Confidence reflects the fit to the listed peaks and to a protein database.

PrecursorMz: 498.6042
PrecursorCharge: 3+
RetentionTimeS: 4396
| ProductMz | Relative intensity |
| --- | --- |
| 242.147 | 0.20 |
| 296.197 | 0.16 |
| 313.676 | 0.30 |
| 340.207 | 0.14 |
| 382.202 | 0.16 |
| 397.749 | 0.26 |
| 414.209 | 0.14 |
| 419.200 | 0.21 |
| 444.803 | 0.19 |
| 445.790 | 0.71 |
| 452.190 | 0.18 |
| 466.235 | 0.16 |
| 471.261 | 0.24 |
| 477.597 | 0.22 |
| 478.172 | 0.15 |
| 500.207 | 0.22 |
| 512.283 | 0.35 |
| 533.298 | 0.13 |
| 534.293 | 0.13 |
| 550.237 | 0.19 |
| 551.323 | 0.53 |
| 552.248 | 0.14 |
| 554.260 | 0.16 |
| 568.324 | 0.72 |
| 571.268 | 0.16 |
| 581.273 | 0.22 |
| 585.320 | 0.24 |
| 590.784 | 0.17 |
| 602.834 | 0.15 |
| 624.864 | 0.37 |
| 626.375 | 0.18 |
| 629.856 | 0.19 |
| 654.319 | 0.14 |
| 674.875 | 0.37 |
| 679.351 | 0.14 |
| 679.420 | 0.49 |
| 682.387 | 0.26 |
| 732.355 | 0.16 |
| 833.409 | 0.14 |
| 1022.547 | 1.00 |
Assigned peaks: 551.323 y4, 679.420 y5, 340.207 y5++, 1022.547 y8, 568.324 y9++, 624.864 y10++, 534.293 y4-NH3
Putative peptide: MNILDDLKLQYK
Confidence: 90%
Modified residues: none
Molecular formula: C67H112N16O20S
Mass error: -3.5 ppm
Backbone bonds with an ion: 5 of 11
Measured neutral mass: 1492.791 Da

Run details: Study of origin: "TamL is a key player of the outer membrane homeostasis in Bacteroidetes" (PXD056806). The sample analysed here came from Flavobacterium johnsoniae. The sample: medium: CYE medium. Digestion: trypsin. Recorded on timsTOF Pro.